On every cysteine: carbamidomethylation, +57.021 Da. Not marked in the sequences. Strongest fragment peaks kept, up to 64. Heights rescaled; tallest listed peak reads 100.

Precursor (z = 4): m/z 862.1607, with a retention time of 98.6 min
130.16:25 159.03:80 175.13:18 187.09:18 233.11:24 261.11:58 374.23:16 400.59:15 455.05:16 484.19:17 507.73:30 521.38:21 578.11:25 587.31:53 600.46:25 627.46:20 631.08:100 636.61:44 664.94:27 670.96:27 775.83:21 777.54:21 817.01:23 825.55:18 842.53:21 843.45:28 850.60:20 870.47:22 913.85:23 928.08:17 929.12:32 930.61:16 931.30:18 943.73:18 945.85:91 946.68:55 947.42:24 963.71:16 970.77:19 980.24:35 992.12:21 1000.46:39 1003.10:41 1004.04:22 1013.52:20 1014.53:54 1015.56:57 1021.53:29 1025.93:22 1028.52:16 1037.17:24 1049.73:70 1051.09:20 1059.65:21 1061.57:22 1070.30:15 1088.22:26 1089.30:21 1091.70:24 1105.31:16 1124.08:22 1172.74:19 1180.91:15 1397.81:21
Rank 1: TALDRGDVDAWAGLDPMM[Oxidation]AAAEIESGDVLFHR (low) / TALDRGDVDAWAGLDPM[Oxidation]MAAAEIESGDVLFHR (low)
Annotated peaks, assuming the first: 631.08 y17(3+) | 945.85 y17(2+) | 159.03 immonium W | 1014.53 b10 | 587.31 y10(2+) | 636.61 b12(2+) | 1003.10 y18(2+) | 507.73 b10(2+) | 843.45 y7 | 664.94 b13(2+) | 1088.22 y20(2+) | 1059.65 y9 or y19(2+) | 1172.74 y10 | 175.13 y1 | 1028.52 b20-H2O(2+) | 930.61 y8

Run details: Species of origin: Methylorubrum extorquens PA1. Protease used: trypsin. Instrument: Orbitrap Fusion; fragmentation: HCD. Fragments were measured at unit resolution, so match them within 0.5 m/z.